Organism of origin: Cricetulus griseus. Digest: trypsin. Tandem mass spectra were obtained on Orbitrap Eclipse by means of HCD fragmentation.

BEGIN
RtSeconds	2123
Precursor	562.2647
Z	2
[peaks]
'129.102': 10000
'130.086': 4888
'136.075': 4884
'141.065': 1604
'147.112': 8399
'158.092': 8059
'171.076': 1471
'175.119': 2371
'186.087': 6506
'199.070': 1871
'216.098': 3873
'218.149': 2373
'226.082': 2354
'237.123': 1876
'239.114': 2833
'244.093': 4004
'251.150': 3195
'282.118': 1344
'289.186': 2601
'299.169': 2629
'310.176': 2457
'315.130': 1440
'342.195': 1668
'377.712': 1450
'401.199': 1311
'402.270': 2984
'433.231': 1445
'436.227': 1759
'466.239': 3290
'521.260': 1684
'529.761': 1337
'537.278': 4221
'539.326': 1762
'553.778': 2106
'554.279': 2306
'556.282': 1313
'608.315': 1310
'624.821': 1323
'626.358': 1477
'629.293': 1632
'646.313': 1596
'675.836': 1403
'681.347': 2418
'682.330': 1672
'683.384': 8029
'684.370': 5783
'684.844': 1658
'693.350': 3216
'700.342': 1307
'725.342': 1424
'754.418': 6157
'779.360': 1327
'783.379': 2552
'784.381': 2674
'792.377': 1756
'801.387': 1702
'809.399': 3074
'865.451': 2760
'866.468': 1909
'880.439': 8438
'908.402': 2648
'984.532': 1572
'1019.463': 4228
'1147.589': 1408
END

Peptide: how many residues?
The peptide is 9 residues long.

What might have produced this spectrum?
NEAQEEIYK, probability 0.99

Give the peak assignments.
- y1-H2O, 129.10
- y7, 880.44
- y1, 147.11
- y1-NH3, 130.09
- imm Y, 136.08
- b2, 244.09
- a2, 216.10
- y6, 809.40
- y2, 310.18
- y5, 681.35
- b2-H2O, 226.08
- y6-NH3, 792.38
- b3, 315.13
Another precursor seems to contribute: NAIHTYTQAGSHLAAK/3 at m/z 561.62, with b2 186.09, y2 218.15, y3 289.19, b3 299.17, y4 402.27, b4 436.23, b5 537.28, y5 539.33, y6 626.36, y7 683.38, b6 700.34, y8 754.42, b7 801.39